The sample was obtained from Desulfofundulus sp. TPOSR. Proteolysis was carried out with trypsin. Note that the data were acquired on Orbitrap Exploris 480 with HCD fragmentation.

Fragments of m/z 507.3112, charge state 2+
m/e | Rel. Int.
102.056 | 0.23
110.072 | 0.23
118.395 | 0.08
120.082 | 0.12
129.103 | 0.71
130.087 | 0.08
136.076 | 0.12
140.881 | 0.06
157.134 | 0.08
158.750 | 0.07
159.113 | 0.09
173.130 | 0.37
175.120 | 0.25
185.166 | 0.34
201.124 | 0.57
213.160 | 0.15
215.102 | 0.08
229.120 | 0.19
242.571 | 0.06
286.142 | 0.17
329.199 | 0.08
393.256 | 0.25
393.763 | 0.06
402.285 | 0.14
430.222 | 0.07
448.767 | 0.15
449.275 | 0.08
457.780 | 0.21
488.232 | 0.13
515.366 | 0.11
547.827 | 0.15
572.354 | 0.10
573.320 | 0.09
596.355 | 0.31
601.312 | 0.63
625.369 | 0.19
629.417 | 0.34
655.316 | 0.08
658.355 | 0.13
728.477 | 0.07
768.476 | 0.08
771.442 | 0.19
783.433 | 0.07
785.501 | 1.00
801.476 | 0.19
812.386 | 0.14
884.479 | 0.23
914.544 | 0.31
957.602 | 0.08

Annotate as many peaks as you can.
y1 at 175.12; y3 at 402.29; y4 at 515.37; y5 at 629.42; y6 at 728.48; y7 at 785.50; y7²⁺ at 393.26; y8 at 914.54; y8²⁺ at 457.78; b2 at 229.12; b3 at 286.14; y7-NH3 at 768.48; y8-H2O²⁺ at 448.77; a2 at 201.12; E immonium at 102.06

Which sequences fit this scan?
VEGVNIVKR
Estimated confidence: 99%

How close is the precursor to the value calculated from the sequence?
The calculated m/z comes out at 507.3087, for an error of +4.8 ppm.

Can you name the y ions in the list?
y1, y3, y4, y5, y6, y7 and y8.

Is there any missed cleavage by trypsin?
The number of missed sites is 1: after K8.